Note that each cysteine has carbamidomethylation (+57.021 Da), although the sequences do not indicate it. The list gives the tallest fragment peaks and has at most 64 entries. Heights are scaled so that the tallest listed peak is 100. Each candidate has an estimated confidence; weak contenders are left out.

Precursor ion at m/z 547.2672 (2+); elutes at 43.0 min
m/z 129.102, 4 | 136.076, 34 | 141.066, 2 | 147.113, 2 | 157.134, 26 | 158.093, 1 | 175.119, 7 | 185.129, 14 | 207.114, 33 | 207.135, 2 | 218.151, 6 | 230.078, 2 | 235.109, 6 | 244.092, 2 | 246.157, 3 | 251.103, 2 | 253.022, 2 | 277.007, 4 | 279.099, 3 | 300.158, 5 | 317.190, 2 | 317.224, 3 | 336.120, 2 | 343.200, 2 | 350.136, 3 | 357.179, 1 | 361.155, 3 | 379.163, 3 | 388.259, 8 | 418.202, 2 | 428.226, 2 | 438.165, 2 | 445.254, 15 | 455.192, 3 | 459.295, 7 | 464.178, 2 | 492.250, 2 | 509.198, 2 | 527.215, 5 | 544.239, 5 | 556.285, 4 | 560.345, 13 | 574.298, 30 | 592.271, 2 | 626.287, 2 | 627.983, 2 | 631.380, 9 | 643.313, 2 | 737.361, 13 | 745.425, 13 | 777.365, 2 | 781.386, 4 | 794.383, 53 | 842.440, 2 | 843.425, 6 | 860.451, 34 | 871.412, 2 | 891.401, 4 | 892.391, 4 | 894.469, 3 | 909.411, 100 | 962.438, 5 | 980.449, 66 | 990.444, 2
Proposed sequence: IADGYEQAAR (0.99)
Formula: C46H72N14O17
Monoisotopic mass: 1092.5200 Da
Protein match: T-complex protein 1 subunit epsilon (CCT5, P48643)
Position in protein: 133-142
Taxon: Homo sapiens
Order not shown by the fragments: Q7-A8
Ion assignments: 136.076 (immonium Y), 157.134 (a2), 158.093 (y1-NH3), 175.119 (y1), 185.129 (b2), 244.092 (int(ADG)), 246.157 (y2), 300.158 (b3), 336.120 (int(DGY)), 350.136 (int(GYE)), 357.179 (b4), 428.226 (y4-NH3), 445.254 (y4), 556.285 (y5-H2O), 574.298 (y5), 737.361 (y6), 794.383 (y7), 891.401 (y8-H2O), 892.391 (y8-NH3), 909.411 (y8), 962.438 (y9-H2O), 980.449 (y9)

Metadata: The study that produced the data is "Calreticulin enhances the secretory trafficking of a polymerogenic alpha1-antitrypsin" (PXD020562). Taxonomy: Homo sapiens. The protease used was trypsin. Frag. method: HCD.